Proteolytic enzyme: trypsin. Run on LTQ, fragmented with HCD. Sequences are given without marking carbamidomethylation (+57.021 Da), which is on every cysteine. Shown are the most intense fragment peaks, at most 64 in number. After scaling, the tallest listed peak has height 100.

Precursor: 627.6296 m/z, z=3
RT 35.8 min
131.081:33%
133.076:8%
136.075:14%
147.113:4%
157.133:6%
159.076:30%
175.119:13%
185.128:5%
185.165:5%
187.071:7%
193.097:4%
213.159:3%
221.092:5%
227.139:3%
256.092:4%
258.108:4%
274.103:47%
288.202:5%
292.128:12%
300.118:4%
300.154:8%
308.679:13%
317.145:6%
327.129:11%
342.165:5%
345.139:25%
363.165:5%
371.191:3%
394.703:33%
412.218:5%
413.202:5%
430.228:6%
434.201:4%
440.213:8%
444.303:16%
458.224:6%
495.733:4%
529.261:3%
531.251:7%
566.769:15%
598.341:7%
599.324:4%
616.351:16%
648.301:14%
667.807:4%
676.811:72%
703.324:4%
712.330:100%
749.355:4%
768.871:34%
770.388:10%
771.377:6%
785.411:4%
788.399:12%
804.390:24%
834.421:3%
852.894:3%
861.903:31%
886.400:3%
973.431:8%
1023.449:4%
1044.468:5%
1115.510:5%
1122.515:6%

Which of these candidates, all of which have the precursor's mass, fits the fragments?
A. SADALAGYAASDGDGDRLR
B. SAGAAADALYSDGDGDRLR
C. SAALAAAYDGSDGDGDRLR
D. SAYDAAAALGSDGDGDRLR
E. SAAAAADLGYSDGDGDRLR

(A)
Matched ions (b and y): 21 for A, 10 for B, 10 for C, 10 for D and 10 for E.

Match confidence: firm, 99%
Fragment assignments: 712.330 -> y(14)^2+; 676.811 -> y(13)^2+; 274.103 -> b(3); 768.871 -> y(15)^2+; 394.703 -> y(7)^2+; 131.081 -> a(2); 861.903 -> y(17)^2+; 159.076 -> b(2); 345.139 -> b(4); 804.390 -> y(16)^2+; 444.303 -> y(3); 616.351 -> y(5); 566.769 -> y(11)^2+; 136.075 -> immonium Y; 648.301 -> y(12)^2+; 308.679 -> y(5)^2+; 175.119 -> y(1); 788.399 -> y(7); 292.128 -> internal AGY; 327.129 -> b(4)-H2O; 770.388 -> y(7)-H2O; 973.431 -> y(9)-NH3; 300.154 -> internal DAL; 440.213 -> b(5)-H2O; 598.341 -> y(5)-H2O; 187.071 -> internal AD; 531.251 -> y(10)^2+; 771.377 -> y(7)-NH3; 157.133 -> internal AL-CO; 317.145 -> a(4); 430.228 -> a(5); 458.224 -> b(5); 1044.468 -> y(10)-NH3; 363.165 -> internal AGYA; 221.092 -> internal GY; 185.128 -> internal AL; 288.202 -> y(2); 1115.510 -> y(11)-NH3; 258.108 -> internal ADA; 667.807 -> y(13)-H2O^2+; 193.097 -> internal GY-CO; 495.733 -> y(9)^2+; 599.324 -> y(5)-NH3; 256.092 -> b(3)-H2O; 703.324 -> y(14)-H2O^2+; 886.400 -> y(8)-NH3; 529.261 -> b(6); 371.191 -> internal ADAL; 852.894 -> y(17)-H2O^2+